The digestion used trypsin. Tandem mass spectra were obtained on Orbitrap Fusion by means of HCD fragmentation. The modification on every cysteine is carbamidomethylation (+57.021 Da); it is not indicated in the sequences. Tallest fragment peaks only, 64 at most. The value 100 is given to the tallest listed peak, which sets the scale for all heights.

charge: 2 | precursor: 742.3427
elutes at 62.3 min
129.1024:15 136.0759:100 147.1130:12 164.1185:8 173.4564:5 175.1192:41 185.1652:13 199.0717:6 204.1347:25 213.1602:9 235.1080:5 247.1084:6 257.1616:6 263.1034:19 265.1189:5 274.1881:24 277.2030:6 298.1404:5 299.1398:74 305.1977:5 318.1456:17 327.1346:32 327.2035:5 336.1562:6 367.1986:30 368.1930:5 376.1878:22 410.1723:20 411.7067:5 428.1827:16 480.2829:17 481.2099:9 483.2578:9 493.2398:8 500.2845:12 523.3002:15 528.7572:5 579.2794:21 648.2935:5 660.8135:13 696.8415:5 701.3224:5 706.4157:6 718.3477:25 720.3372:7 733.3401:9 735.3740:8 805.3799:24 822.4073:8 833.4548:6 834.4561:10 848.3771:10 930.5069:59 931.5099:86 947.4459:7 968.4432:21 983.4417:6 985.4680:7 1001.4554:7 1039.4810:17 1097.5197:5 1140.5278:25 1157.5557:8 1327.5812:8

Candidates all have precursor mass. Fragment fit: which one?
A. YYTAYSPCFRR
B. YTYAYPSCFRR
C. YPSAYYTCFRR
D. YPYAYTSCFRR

A
b and y ion matches: 13 for A, 9 for B, 2 for C and 2 for D.

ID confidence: 99%
What each peak is: immonium Y (136.0759) | a2 (299.1398) | y1 (175.1192) | b2 (327.1346) | y5-NH3 (718.3477) | y9-NH3 (1140.5278) | y6-NH3 (805.3799) | y7-NH3 (968.4432) | y9 2+ (579.2794) | b3-H2O (410.1723) | y8-NH3 (1039.4810) | internal YTA-H2O (318.1456) | b3 (428.1827) | y10 2+ (660.8135) | b4-H2O (481.2099) | prec-H2O 2+ (733.3401) | y6 (822.4073) | y5 (735.3740) | y7 2+ (493.2398) | y9 (1157.5557) | y7 (985.4680) | internal YTA (336.1562) | internal YT-H2O (247.1084) | y8 2+ (528.7572) | y5 2+ (368.1930) | y6 2+ (411.7067) | internal YT (265.1189) | internal AY (235.1080)
Likely also present: VINSHPGYIPEVR, charge 2, m/z 740.90; its peaks: b2 (213.1602) | y2 (274.1881) | b3 (327.2035) | y4 (500.2845) | y7 (833.4548) | y8 (930.5069)